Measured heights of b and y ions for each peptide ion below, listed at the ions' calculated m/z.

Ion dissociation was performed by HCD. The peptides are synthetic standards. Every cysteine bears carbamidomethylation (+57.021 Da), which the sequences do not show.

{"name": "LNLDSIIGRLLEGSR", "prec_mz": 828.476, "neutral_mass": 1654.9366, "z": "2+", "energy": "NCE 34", "peaks": [[600.86, 999, "y11++"], [319.17, 247, "y3+"], [228.13, 182, "b2+"], [175.12, 112, "y1+"], [1337.78, 96, "b12+"], [674.38, 47, "y6+"], [543.28, 41, "b5+"], [714.91, 36, "y13++"], [561.30, 32, "y5+"], [658.37, 30, "y12++"], [456.25, 29, "b4+"], [656.36, 29, "b6+"], [448.22, 29, "y4+"], [341.22, 27, "b3+"], [771.93, 26, "y14++"], [1481.83, 25, "b14+"], [1208.74, 23, "b11+"], [557.34, 23, "y10++"], [982.57, 22, "b9+"], [500.80, 21, "y9++"], [444.26, 16, "y8++"], [887.51, 15, "y8+"], [1095.65, 10, "b10+"], [262.15, 9, "y2+"], [1000.59, 8, "y9+"], [769.45, 8, "b7+"], [1315.73, 5, "y12+"], [1200.71, 4, "y11+"], [1394.80, 4, "b13+"], [415.75, 3, "y7++"]]}

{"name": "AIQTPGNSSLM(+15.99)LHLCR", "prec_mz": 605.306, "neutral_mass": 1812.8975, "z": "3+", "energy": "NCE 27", "peaks": [[700.84, 999, "y12++"], [751.37, 393, "y13++"], [185.13, 103, "b2+"], [815.40, 100, "y14++"], [313.19, 95, "b3+"], [652.32, 82, "y11++"], [414.23, 58, "b4+"], [623.81, 42, "y10++"], [585.29, 42, "y4+"], [566.78, 40, "y9++"], [448.23, 29, "y3+"], [335.15, 28, "y2+"], [523.27, 23, "y8++"], [698.38, 22, "y5+"], [1132.56, 20, "y9+"], [1400.68, 18, "y12+"], [958.50, 16, "y7+"], [845.41, 14, "y6+"], [1045.53, 9, "y8+"], [1303.62, 8, "y11+"], [175.12, 7, "y1+"]]}

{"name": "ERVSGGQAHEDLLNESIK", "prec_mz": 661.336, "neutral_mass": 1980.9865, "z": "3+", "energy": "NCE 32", "peaks": [[640.30, 999, "b12++"], [583.76, 978, "b11++"], [147.11, 946, "y1+"], [785.39, 779, "b8+"], [818.39, 579, "b15++"], [599.31, 526, "y10++"], [714.35, 524, "b7+"], [461.73, 465, "b9++"], [1060.55, 449, "y9+"], [526.25, 434, "b10++"], [696.85, 432, "b13++"], [753.87, 380, "b14++"], [861.91, 333, "b16++"], [799.39, 328, "y15++"], [931.51, 290, "y8+"], [586.29, 236, "b6+"], [347.23, 224, "y3+"], [260.20, 191, "y2+"], [286.15, 83, "b2+"]]}

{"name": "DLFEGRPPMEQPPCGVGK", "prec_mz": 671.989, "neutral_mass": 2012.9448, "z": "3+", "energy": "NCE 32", "peaks": [[893.42, 999, "y16++"], [714.36, 853, "y7+"], [819.89, 732, "y15++"], [755.37, 608, "y14++"], [229.12, 582, "b2+"], [357.68, 296, "y7++"], [617.31, 248, "y6+"], [147.11, 196, "y1+"], [204.13, 188, "y2+"], [718.35, 76, "b6+"], [360.22, 71, "y4+"], [648.81, 61, "y12++"], [376.19, 58, "b3+"], [600.28, 51, "y11++"]]}

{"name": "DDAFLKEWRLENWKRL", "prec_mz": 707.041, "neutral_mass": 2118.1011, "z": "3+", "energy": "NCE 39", "peaks": [[231.06, 999, "b2+"], [302.10, 693, "b3+"], [779.44, 615, "y11++"], [650.87, 440, "y9++"], [715.39, 353, "y10++"], [835.98, 336, "y12++"], [132.10, 283, "y1+"], [909.51, 218, "y13++"], [845.46, 130, "y6+"], [716.42, 129, "y5+"], [958.55, 103, "y7+"], [288.20, 101, "y2+"], [449.17, 60, "b4+"], [416.30, 52, "y3+"], [557.83, 45, "y8++"]]}

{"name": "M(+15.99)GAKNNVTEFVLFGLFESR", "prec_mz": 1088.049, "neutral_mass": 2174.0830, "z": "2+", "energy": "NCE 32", "peaks": [[1444.75, 999, "y12+"], [968.52, 506, "y8+"], [708.37, 355, "y6+"], [1771.90, 320, "y15+"], [855.44, 315, "y7+"], [1214.66, 290, "y10+"], [1343.70, 252, "y11+"], [1657.86, 245, "y14+"], [1543.82, 219, "y13+"], [1067.59, 214, "y9+"], [205.06, 213, "b2+"], [262.15, 211, "y2+"], [175.12, 188, "y1+"], [276.10, 178, "b3+"], [538.26, 159, "y4+"]]}

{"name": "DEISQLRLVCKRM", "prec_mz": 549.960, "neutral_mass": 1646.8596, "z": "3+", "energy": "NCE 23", "peaks": [[645.86, 999, "y10++"], [702.40, 960, "y11++"], [245.08, 459, "b2+"], [602.34, 103, "y9++"], [358.16, 100, "b3+"], [538.32, 98, "y8++"], [594.29, 36, "y4+"], [481.77, 32, "y7++"], [150.06, 20, "y1+"], [445.19, 18, "b4+"], [421.72, 14, "b7++"], [478.26, 12, "b8++"], [527.80, 10, "b9++"], [806.44, 10, "y6+"], [297.65, 9, "y4++"], [347.18, 8, "y5++"]]}

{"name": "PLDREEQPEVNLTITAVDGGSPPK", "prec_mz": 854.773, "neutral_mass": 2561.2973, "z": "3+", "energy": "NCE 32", "peaks": [[341.22, 999, "y3+"], [868.42, 716, "b7+"], [928.47, 508, "y10+"], [547.76, 472, "b9++"], [1094.51, 272, "b9+"], [654.31, 271, "b11++"], [1142.61, 250, "y12+"], [827.43, 242, "y9+"], [1041.56, 229, "y11+"], [542.29, 220, "y6+"], [756.39, 215, "y8+"], [657.32, 185, "y7+"], [710.86, 174, "b12++"], [740.36, 159, "b6+"], [597.29, 153, "b10++"], [434.71, 138, "b7++"], [1193.58, 136, "b10+"], [244.17, 123, "y2+"], [1307.62, 122, "b11+"], [326.17, 122, "b3+"], [483.24, 98, "b8++"], [428.25, 77, "y4+"], [761.38, 71, "b13++"], [1369.73, 57, "y14+"], [1255.69, 41, "y13+"], [147.11, 37, "y1+"], [611.31, 32, "b5+"], [211.14, 31, "b2+"], [1521.75, 29, "b13+"], [1420.71, 25, "b12+"], [485.27, 21, "y5+"], [171.11, 15, "y3++"], [482.27, 11, "b4+"]]}

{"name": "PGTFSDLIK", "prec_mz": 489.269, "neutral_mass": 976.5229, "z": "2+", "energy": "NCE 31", "peaks": [[880.48, 999, "y8+"], [147.11, 505, "y1+"], [823.46, 364, "y7+"], [155.08, 313, "b2+"], [722.41, 265, "y6+"], [260.20, 251, "y2+"], [575.34, 185, "y5+"], [605.26, 165, "b6+"], [256.13, 160, "b3+"], [373.28, 139, "y3+"], [718.34, 96, "b7+"], [831.42, 44, "b8+"]]}

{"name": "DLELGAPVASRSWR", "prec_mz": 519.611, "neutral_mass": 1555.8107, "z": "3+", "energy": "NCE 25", "peaks": [[543.79, 999, "y10++"], [600.34, 779, "y11++"], [664.86, 777, "y12++"], [229.12, 251, "b2+"], [358.16, 243, "b3+"], [479.76, 204, "y8++"], [515.28, 73, "y9++"], [471.24, 44, "b4+"], [175.12, 11, "y1+"], [528.27, 9, "b5+"], [599.30, 4, "b6+"], [381.70, 3, "y6++"]]}

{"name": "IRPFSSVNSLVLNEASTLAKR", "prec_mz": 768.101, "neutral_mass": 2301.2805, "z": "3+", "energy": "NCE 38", "peaks": [[989.54, 999, "y9+"], [1102.62, 873, "y10+"], [746.45, 604, "y7+"], [988.52, 544, "b9+"], [175.12, 533, "y1+"], [494.76, 487, "b9++"], [1101.61, 453, "b10+"], [675.41, 416, "y6+"], [1201.69, 394, "y11+"], [875.49, 345, "y8+"], [787.45, 329, "b7+"], [495.27, 288, "y9++"], [1200.67, 276, "b11+"], [688.38, 244, "b6+"], [901.49, 175, "b8+"], [451.25, 170, "b8++"], [270.19, 154, "b2+"], [588.38, 150, "y5+"], [374.25, 115, "y3+"], [601.35, 109, "b5+"], [601.35, 109, "y11++"], [487.34, 104, "y4+"], [551.31, 77, "b10++"], [514.31, 76, "b4+"], [303.21, 73, "y2+"], [1314.77, 54, "y12+"], [551.81, 42, "y10++"], [344.69, 33, "b6++"], [657.38, 31, "b12++"], [1313.76, 30, "b12+"], [600.84, 29, "b11++"]]}

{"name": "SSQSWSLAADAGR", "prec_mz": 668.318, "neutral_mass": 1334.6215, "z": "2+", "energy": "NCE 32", "peaks": [[760.39, 999, "y8+"], [560.28, 565, "y6+"], [1033.51, 463, "y10+"], [946.47, 413, "y9+"], [303.18, 371, "y3+"], [673.36, 356, "y7+"], [489.24, 274, "y5+"], [390.16, 148, "b4+"], [418.20, 143, "y4+"], [303.13, 79, "b3+"], [175.07, 57, "b2+"], [232.14, 47, "y2+"], [175.12, 44, "y1+"], [1161.56, 25, "y11+"], [576.24, 16, "b5+"], [663.27, 9, "b6+"], [776.36, 3, "b7+"], [581.29, 2, "y11++"]]}

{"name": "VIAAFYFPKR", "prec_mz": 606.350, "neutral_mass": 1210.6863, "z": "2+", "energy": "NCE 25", "peaks": [[999.54, 999, "y8+"], [500.27, 815, "y8++"], [213.16, 568, "b2+"], [857.47, 501, "y6+"], [710.40, 483, "y5+"], [284.20, 376, "b3+"], [928.50, 331, "y7+"], [547.34, 270, "y4+"], [556.82, 239, "y9++"], [355.23, 211, "b4+"], [400.27, 173, "y3+"], [464.76, 170, "y7++"], [429.24, 92, "y6++"], [502.30, 76, "b5+"], [175.12, 68, "y1+"], [665.37, 52, "b6+"], [812.43, 25, "b7+"], [1112.63, 25, "y9+"], [355.70, 10, "y5++"], [303.21, 8, "y2+"], [1037.58, 7, "b9+"], [909.49, 3, "b8+"]]}